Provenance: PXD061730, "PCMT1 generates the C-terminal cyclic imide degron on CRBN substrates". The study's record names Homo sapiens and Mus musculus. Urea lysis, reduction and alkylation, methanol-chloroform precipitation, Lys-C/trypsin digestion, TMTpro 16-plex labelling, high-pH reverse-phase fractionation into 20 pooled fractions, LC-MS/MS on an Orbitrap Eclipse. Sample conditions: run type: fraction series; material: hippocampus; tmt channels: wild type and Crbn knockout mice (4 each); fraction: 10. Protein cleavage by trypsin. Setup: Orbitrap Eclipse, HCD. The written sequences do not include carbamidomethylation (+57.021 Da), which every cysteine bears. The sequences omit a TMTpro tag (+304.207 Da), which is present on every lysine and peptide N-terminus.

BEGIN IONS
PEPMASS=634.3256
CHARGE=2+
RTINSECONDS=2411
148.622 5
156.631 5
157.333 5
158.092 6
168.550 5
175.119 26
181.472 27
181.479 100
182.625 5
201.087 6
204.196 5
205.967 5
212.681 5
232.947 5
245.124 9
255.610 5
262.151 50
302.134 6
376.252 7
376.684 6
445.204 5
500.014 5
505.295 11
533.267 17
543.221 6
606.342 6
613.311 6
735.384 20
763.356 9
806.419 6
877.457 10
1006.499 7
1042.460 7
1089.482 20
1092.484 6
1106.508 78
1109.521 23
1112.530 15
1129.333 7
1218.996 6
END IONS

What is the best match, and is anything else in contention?
  AETEAAESR - 99%

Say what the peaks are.
y1 = 175.119, y2 = 262.151, y5 = 533.267, y7 = 763.356, b1 = 376.252, b2 = 505.295, b3 = 606.342, b4 = 735.384, b5 = 806.419, b6 = 877.457, b7 = 1006.499, y1-NH3 = 158.092, y2-NH3 = 245.124, y4-NH3 = 445.204, internal TEA = 302.134

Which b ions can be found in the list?
b1, b2, b3, b4, b5, b6 and b7.

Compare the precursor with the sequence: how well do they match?
Expected m/z 634.3261; deviation -0.8 ppm.